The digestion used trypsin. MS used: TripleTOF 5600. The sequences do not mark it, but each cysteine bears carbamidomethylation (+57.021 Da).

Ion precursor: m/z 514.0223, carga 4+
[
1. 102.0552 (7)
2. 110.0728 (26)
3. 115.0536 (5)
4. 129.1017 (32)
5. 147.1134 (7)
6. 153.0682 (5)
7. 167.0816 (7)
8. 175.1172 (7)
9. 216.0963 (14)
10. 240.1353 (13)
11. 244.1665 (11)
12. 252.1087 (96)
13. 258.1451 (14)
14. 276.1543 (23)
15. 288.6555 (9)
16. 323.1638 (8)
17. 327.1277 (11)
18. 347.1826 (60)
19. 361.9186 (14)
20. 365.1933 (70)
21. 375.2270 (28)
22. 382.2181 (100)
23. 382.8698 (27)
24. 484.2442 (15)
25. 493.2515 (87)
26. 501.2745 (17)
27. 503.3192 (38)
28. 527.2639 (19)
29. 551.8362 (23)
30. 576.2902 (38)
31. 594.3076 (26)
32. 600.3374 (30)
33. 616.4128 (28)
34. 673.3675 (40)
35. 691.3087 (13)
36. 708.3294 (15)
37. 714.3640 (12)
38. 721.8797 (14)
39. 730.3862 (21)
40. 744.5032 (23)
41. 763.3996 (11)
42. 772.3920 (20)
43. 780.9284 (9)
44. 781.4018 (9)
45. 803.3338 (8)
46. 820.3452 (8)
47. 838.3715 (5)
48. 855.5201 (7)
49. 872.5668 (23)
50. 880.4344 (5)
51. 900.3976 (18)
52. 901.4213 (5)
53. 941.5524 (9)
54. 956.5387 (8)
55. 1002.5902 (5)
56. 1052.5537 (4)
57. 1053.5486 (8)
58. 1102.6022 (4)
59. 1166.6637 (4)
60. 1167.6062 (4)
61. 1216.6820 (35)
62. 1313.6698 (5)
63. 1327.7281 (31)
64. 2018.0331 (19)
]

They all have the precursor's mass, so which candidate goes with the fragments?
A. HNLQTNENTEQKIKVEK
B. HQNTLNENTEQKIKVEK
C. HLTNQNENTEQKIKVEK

Chosen: A (HNLQTNENTEQKIKVEK). Series b and y, matched ions: 17 for A, 13 for B and 13 for C.

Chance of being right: 0.99
Assigned peaks: 102.06 E immonium, 110.07 H immonium, 129.10 y1-H2O, 147.11 y1, 216.10 internal-TN, 252.11 b2, 258.15 y2-H2O, 276.15 y2, 347.18 b3-H2O, 365.19 b3, 375.23 y3, 493.25 b4, 503.32 y4, 551.84 y9++, 576.29 b5-H2O, 594.31 b5, 600.34 y10-NH3++, 616.41 y5, 673.37 y11++, 691.31 b6-NH3, 708.33 b6, 721.88 y12-NH3++, 730.39 y12++, 744.50 y6, 772.39 y13-NH3++, 780.93 y13++, 820.35 b7-NH3, 855.52 y7-NH3, 872.57 y7, 1216.68 y10, 1327.73 y11-H2O